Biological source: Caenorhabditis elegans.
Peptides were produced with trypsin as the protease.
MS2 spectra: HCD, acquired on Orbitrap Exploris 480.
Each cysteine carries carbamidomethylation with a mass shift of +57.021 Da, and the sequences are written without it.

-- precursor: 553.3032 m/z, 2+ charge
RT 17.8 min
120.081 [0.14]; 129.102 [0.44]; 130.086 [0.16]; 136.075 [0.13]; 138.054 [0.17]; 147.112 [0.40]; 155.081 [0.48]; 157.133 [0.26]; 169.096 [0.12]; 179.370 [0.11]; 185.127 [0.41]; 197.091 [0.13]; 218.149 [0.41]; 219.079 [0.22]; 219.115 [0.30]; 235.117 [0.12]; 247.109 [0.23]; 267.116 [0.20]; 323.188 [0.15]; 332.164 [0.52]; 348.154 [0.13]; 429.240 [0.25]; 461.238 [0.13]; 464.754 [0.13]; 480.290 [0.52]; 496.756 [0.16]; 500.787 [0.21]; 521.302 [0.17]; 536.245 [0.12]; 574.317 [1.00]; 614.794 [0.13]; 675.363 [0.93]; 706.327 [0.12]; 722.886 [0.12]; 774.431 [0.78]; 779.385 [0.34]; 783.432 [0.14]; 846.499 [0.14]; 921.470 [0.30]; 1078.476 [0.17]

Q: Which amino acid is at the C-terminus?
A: Lysine, i.e. K.

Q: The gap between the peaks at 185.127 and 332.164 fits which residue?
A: The distance between the peaks is 147.037, which fits the residue mass of methionine (M) with oxidation, 147.035.

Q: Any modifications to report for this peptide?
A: Yes. Modification(s): oxidation on M3.

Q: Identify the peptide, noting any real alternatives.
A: LAM[Oxidation]VTPTGTAK, probability 0.90

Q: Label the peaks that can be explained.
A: 129.102 = y1-H2O, 130.086 = y1-NH3, 147.112 = y1, 157.133 = a2, 185.127 = b2, 218.149 = y2, 219.079 = AM[Oxidation] internal, 219.115 = M[Oxidation]V-CO internal, 247.109 = M[Oxidation]V internal, 332.164 = b3, 429.240 = y9-CH4SO++, 461.238 = y9++, 464.754 = y10-CH4SO++, 496.756 = y10++, 521.302 = parent-CH4SO++, 574.317 = y6, 675.363 = y7, 774.431 = y8, 921.470 = y9

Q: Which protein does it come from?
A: U4/U6 small nuclear ribonucleoprotein Prp3 (prp-3, Q21486), residues 303 to 313.

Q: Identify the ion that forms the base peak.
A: You are looking at y6 at m/z 574.317, which corresponds to the last 6 residues (PTGTAK), charge 1+.